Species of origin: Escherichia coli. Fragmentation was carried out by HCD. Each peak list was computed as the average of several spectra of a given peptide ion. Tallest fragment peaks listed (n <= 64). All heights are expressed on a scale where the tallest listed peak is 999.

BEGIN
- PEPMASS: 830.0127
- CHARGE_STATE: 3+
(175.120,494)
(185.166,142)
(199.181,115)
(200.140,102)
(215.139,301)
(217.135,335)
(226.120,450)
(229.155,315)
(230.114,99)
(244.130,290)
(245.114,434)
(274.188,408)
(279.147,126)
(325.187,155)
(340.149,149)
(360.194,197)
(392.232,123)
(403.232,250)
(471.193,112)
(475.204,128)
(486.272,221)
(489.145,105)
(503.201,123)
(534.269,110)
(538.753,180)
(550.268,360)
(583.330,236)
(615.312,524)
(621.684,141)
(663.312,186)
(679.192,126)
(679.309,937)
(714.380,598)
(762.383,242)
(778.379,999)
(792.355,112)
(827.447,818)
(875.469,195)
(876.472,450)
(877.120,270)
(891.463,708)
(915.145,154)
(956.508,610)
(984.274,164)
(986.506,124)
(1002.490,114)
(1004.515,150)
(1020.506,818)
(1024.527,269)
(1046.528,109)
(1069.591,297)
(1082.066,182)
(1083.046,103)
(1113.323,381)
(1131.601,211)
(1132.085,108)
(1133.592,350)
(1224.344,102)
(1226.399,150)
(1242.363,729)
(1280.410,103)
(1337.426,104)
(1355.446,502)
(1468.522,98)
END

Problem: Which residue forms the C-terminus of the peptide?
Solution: R, arginine.

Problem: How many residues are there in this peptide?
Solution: 18 amino acid residues.

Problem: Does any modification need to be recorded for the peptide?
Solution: Yes, the peptide has glutathionylation on C1 and oxidation on M15.

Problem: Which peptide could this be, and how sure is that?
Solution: C[+305.0682]DMVDDEELLELVEM[+15.9949]EVR, 99%

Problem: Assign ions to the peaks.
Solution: y1 +R = 175.120, y2 +V = 274.188, y3 +E = 403.232, y4 +M[+15.9949] = 550.268, y5 +E = 679.309, y6 +V = 778.379, y7 +L = 891.463, y8 +E = 1020.506, y9 +L = 1133.592, b6 = 984.274, b7 +E = 1113.323, b8 +E = 1242.363, b9 +L = 1355.446, b10 +L = 1468.522, y4-CH4SO = 486.272, y5-CH4SO = 615.312, y6-CH4SO = 714.380, y8-CH4SO = 956.508, y8-H2O = 1002.490, y9-CH4SO = 1069.591, b8-H2O = 1224.344, b9-H2O = 1337.426, internal-DDEE = 489.145

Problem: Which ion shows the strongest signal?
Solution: m/z 778.379 is y6: the last 6 residues (VEMEVR), charge 1+.